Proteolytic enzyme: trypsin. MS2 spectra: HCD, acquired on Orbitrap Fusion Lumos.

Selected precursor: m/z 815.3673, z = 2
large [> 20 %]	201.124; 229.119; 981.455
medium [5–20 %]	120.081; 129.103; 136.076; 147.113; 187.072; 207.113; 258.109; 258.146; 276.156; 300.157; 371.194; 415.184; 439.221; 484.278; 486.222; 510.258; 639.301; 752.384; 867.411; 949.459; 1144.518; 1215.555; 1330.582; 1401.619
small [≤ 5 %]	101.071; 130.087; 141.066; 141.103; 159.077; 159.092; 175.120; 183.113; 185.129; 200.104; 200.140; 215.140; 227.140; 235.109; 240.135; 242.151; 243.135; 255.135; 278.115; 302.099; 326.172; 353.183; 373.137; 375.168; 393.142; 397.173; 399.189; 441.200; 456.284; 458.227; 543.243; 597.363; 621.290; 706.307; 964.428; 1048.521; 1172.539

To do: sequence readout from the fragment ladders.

With m/z 815.3673 and charge 2+, the precursor has a neutral mass of 1628.720 Da.

y series from the C-terminal end, starting value H2O + H+ (19.018):
y1 147.113: +128.095 = K
y2 276.156: +129.043 = E
y3 439.221: +163.065 = Y
y4 510.258: +71.037 = A
y5 639.301: +129.043 = E
y6 752.384: +113.083 = L/I
y7 867.411: +115.027 = D
y8 981.455: +114.044 = N
y9 1144.518: +163.063 = Y
y10 1215.555: +71.037 = A
y11 1330.582: +115.027 = D
y12 1401.619: +71.037 = A
Going from the last y ion to the whole peptide (MH+): 228.11 = tentatively D + L/I, or E + V, or M + P, order unknown

We read the b series from the N-terminus, starting from a proton (1.007):
b2 229.119: +228.112 = tentatively D + L/I, or E + V, or M + P, order unknown
b3 300.157: +71.038 = A
b4 415.184: +115.027 = D
b5 486.222: +71.038 = A

These singly charged ions give only part of the sequence: [gap 228.112]ADAYNDLEAYEK. L stands for leucine or isoleucine, which have the same mass.

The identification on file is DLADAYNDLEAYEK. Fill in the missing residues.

DL weighs 228.111, for the gap of 228.112.
The whole peptide comes to 1628.721 Da, against 1628.720 measured.

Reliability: 0.99
Annotated peaks: y1 at 147.113, y2 at 276.156, y3 at 439.221, y4 at 510.258, y5 at 639.301, y6 at 752.384, y7 at 867.411, y8 at 981.455, y9 at 1144.518, y10 at 1215.555, y11 at 1330.582, y12 at 1401.619, b2 at 229.119, b3 at 300.157, b4 at 415.184, b5 at 486.222, y1-H2O at 129.103, y1-NH3 at 130.087, y2-H2O at 258.146, y5-H2O at 621.290, y8-NH3 at 964.428, b4-H2O at 397.173, a2 at 201.124, a5 at 458.227, internal AD-CO at 159.077, internal LA at 185.129, internal AD at 187.072, internal AY-CO at 207.113, internal LE-CO at 215.140, internal AY at 235.109, internal LE at 243.135, internal ADA at 258.109, internal YN at 278.115, internal LADA at 371.194, internal YND at 393.142, Imm-Y at 136.076